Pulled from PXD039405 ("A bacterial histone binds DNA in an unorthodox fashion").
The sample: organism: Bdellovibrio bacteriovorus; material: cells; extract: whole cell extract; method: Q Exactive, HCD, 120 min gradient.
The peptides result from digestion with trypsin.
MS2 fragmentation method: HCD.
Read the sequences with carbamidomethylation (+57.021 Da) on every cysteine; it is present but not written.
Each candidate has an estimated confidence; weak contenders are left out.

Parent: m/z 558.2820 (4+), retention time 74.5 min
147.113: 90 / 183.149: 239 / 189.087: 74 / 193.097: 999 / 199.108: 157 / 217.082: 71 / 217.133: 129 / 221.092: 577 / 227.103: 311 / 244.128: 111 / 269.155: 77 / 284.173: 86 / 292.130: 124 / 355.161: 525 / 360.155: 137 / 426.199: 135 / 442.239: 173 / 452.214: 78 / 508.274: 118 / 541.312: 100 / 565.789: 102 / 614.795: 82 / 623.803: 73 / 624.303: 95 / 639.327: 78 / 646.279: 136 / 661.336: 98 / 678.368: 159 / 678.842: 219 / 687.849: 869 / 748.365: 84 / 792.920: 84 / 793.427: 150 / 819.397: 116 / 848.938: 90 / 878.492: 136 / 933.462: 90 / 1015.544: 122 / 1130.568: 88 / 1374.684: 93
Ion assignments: 147.113 = y1 +K; 284.173 = y2 +H; 442.239 = y4 +GT; 541.312 = y5 +V; 678.368 = y6 +H; 878.492 = y8 +SL; 1015.544 = y9 +H; 508.274 = y9^2; 1130.568 = y10 +D; 565.789 = y10^2; 639.327 = y11^2 +F; 1374.684 = y12 +P; 687.849 = y12^2; 792.920 = y14^2 +PI; 221.092 = b2 +GY; 292.130 = b3 +A; 646.279 = b6 +PEQ; 661.336 = y6-NH3; 678.842 = y12-H2O^2; 193.097 = a2; 199.108 = internal PE-CO; 227.103 = internal PE; 355.161 = internal PEQ; 360.155 = internal PFD; 426.199 = internal APEQ; 452.214 = internal PEQP; 793.427 = y14^2 iso1
Sequence: GYAPEQPIPFDHSLHVGTHK
Reliability: 99%
Precursor mass error: +1.0 ppm
Bond coverage: 13 of 19
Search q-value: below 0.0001
Neutral mass: 2229.099 Da